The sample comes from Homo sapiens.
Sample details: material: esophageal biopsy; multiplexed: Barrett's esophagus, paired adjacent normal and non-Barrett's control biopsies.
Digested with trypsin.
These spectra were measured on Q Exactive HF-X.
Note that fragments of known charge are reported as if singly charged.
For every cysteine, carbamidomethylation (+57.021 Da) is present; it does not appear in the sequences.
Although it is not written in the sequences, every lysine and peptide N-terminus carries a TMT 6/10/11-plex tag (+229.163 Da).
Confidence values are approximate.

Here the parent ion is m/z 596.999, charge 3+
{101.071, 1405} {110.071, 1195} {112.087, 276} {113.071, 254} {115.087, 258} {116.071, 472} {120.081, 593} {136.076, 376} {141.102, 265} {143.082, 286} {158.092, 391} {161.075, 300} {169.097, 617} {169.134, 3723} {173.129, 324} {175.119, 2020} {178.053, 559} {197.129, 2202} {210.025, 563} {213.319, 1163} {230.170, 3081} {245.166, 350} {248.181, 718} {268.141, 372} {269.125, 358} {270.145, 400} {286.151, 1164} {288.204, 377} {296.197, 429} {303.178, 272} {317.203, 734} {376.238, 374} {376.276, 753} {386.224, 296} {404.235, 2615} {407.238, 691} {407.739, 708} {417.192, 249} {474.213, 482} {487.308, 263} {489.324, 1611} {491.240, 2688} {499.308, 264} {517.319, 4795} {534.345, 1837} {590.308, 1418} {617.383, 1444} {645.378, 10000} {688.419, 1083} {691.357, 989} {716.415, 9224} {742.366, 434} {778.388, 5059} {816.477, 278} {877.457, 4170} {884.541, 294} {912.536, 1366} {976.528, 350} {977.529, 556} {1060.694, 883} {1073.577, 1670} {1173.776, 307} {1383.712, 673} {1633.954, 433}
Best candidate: SSLQAPVVSTVGMQR (confidence 0.99)
Calculated mass: 1787.9767 Da; Matched intensity: 80%; Bond coverage: 13 of 14; Source protein: Keratin, type I cytoskeletal 20 (KRT20, P35900); Protein positions: 14-28; Taxon: Homo sapiens; Observed mass: 1787.975 Da; Order taken from the database: G12-M13
Ion assignments: b4 at 645.38 | b5 at 716.42 | y7 at 778.39 | b3 at 517.32 | y8 at 877.46 | int(PV-CO) at 169.13 | tag ion at 230.17 | y4 at 491.24 | b2 at 404.24 | int(PV) at 197.13 | y1 at 175.12 | y10 at 1073.58 | a3 at 489.32 | a4 at 617.38 | y5 at 590.31 | immonium Q at 101.07 | b7 at 912.54 | y2-NH3 at 286.15 | a5 at 688.42 | y6 at 691.36 | b1 at 317.20 | int(AP) at 169.10 | y4-NH3 at 474.21 | int(PVV) at 296.20 | y1-NH3 at 158.09 | a2 at 376.24 | y9 at 976.53 | b2-H2O at 386.22 | a7 at 884.54 | immonium R-NH3 at 112.09 | y2 at 303.18 | int(AP-CO) at 141.10 | b3-H2O at 499.31 | y3-NH3 at 417.19